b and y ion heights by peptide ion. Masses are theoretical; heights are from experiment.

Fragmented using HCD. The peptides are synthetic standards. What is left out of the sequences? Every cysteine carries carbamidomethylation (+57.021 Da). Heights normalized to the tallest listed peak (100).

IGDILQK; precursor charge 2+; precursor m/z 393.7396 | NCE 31
147.113	64 (y1)
171.113	20 (b2)
275.171	14 (y2)
286.140	24 (b3)
308.687	1 (y5^2+)
337.198	1 (y6^2+)
388.255	18 (y3)
399.224	14 (b4)
501.340	15 (y4)
512.308	6 (b5)
616.366	22 (y5)
640.366	1 (b6)
673.388	100 (y6)

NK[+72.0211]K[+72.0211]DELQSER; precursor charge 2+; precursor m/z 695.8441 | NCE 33
175.119	21 (y1)
304.162	4 (y2)
315.166	39 (b2)
391.194	22 (y3)
515.282	14 (b3)
519.252	17 (y4)
538.765	1 (y8^2+)
544.267	1 (b8^2+)
630.309	2 (b4)
632.336	20 (y5)
638.823	7 (y9^2+)
759.352	2 (b5)
761.379	23 (y6)
876.406	77 (y7)
1076.522	100 (y8)
1087.527	9 (b8)
1276.638	2 (y9)

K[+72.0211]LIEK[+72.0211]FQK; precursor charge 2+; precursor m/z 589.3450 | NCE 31
147.113	76 (y1)
275.171	21 (y2)
314.207	48 (b2)
422.240	36 (y3)
427.292	11 (b3)
489.287	4 (y7^2+)
622.356	32 (y4)
751.398	31 (y5)
864.483	100 (y6)
977.567	47 (y7)

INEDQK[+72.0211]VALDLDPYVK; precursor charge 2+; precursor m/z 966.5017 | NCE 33
147.113	5 (y1)
228.134	15 (b2)
246.181	12 (y2)
357.177	8 (b3)
409.245	4 (y3)
472.204	6 (b4)
506.297	100 (y4)
600.262	6 (b5)
621.324	9 (y5)
734.408	11 (y6)
800.378	8 (b6)
849.435	16 (y7)
899.447	4 (b7)
962.519	15 (y8)
970.484	2 (b8)
1033.556	50 (y9)
1083.568	1 (b9)
1132.625	32 (y10)
1198.595	1 (b10)
1332.741	12 (y11)
1460.800	3 (y12)
1575.826	5 (y13)
1704.869	1 (y14)

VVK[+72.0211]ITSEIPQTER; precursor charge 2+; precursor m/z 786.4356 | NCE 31
175.119	12 (y1)
199.144	12 (b2)
304.162	3 (y2)
372.206	1 (y6^2+)
399.260	100 (b3)
405.209	5 (y3)
480.243	1 (y8^2+)
512.344	9 (b4)
533.268	2 (y4)
584.335	1 (b10^2+)
613.392	4 (b5)
630.321	76 (y5)
687.367	2 (y11^2+)
699.380	1 (b12^2+)
700.424	1 (b6)
736.901	1 (y12^2+)
743.405	20 (y6)
829.467	2 (b7)
872.447	15 (y7)
942.551	1 (b8)
959.479	38 (y8)
1039.603	1 (b9)
1060.527	100 (y9)
1173.611	55 (y10)
1373.727	11 (y11)
1472.796	1 (y12)

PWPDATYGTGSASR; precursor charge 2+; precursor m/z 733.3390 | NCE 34
175.119	7 (y1)
262.151	2 (y2)
284.139	28 (b2)
333.188	1 (y3)
420.220	1 (y4)
477.242	3 (y5)
578.289	2 (y6)
591.773	5 (y12^2+)
635.311	12 (y7)
684.813	3 (y13^2+)
798.374	12 (y8)
899.422	9 (y9)
970.459	23 (y10)
1085.486	9 (y11)
1182.539	100 (y12)
1368.618	1 (y13)

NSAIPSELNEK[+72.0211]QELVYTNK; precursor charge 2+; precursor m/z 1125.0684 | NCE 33
147.113	5 (y1)
202.082	70 (b2)
261.156	8 (y2)
273.119	100 (b3)
362.203	14 (y3)
386.203	6 (b4)
525.267	28 (y4)
624.335	9 (y5)
737.419	6 (y6)
866.462	6 (y7)
932.470	6 (y15^2+)
994.520	5 (y8)
1194.636	6 (y9)
1323.679	4 (y10)
1437.722	6 (y11)
1550.806	4 (y12)
1863.933	17 (y15)

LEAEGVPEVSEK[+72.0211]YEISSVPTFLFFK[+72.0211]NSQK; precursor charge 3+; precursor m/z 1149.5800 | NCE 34
147.113	6 (y1)
181.605	16 (y3^2+)
243.134	28 (b2)
275.171	6 (y2)
314.171	21 (b3)
362.203	14 (y3)
476.246	25 (y4)
500.235	9 (b5)
599.304	34 (b6)
676.362	28 (y5)
823.431	37 (y6)
825.399	4 (b8)
924.467	5 (b9)
970.499	34 (y7)
1083.583	18 (y8)
1230.652	13 (y9)
1331.699	9 (y10)
1340.658	11 (b12)
1428.752	100 (y11)
1527.821	4 (y12)
1701.885	5 (y14)

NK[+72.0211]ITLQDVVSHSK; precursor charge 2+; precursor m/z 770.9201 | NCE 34
147.113	4 (y1)
234.145	5 (y2)
315.166	100 (b2)
371.204	9 (y3)
428.250	23 (b3)
458.236	24 (y4)
529.298	6 (b4)
557.299	12 (y10^2+)
557.304	12 (y5)
642.382	1 (b5)
656.373	8 (y6)
885.468	1 (b7)
899.458	13 (y8)
1012.542	15 (y9)
1113.590	49 (y10)
1226.674	29 (y11)

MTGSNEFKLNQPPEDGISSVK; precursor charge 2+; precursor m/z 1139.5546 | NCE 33
147.113	7 (y1)
333.213	6 (y3)
420.245	14 (y4)
590.351	11 (y6)
705.378	7 (y7)
931.473	8 (y9)
1028.526	100 (y10)
1270.627	15 (y12)
1383.711	12 (y13)

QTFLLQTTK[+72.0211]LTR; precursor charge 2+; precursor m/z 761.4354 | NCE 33
175.119	11 (y1)
230.114	23 (b2)
276.167	9 (y2)
377.182	16 (b3)
389.251	8 (y3)
490.266	7 (b4)
589.367	9 (y4)
603.350	2 (b5)
690.414	18 (y5)
791.462	62 (y6)
919.521	100 (y7)
1032.605	89 (y8)
1145.689	39 (y9)
1292.757	43 (y10)
1393.805	5 (y11)

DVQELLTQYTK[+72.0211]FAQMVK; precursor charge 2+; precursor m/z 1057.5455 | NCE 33
147.113	33 (y1)
215.103	25 (b2)
246.181	13 (y2)
343.161	53 (b3)
377.222	23 (y3)
472.204	100 (b4)
505.280	24 (y4)
576.317	30 (y5)
585.288	34 (b5)
698.372	15 (b6)
723.386	25 (y6)
923.502	20 (y7)
927.478	6 (b8)
1024.550	37 (y8)
1187.613	46 (y9)
1315.672	29 (y10)
1416.719	67 (y11)
1529.803	37 (y12)
1642.887	13 (y13)

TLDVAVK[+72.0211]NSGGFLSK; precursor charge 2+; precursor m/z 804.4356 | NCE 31
147.113	10 (y1)
215.139	57 (b2)
234.145	24 (y2)
330.166	100 (b3)
347.229	16 (y3)
429.234	21 (b4)
457.253	1 (b8^2+)
494.297	7 (y4)
500.271	24 (b5)
505.269	1 (y9^2+)
551.319	8 (y5)
554.803	1 (y10^2+)
590.322	3 (y11^2+)
599.340	4 (b6)
608.340	12 (y6)
639.856	1 (y12^2+)
695.372	18 (y7)
697.370	3 (y13^2+)
731.383	1 (b14^2+)
799.456	1 (b7)
809.415	40 (y8)
913.499	1 (b8)
1000.531	1 (b9)
1009.531	46 (y9)
1108.600	33 (y10)
1114.574	1 (b11)
1179.637	38 (y11)
1261.642	1 (b12)
1278.705	4 (y12)
1393.732	14 (y13)

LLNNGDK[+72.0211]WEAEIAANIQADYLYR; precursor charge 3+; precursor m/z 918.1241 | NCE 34
175.119	100 (y1)
227.175	26 (b2)
341.218	16 (b3)
800.394	25 (y6)
928.452	19 (y7)
1013.505	20 (b8)
1041.536	18 (y8)
1155.579	23 (y9)
1206.577	21 (y20^2+)
1342.627	17 (b11)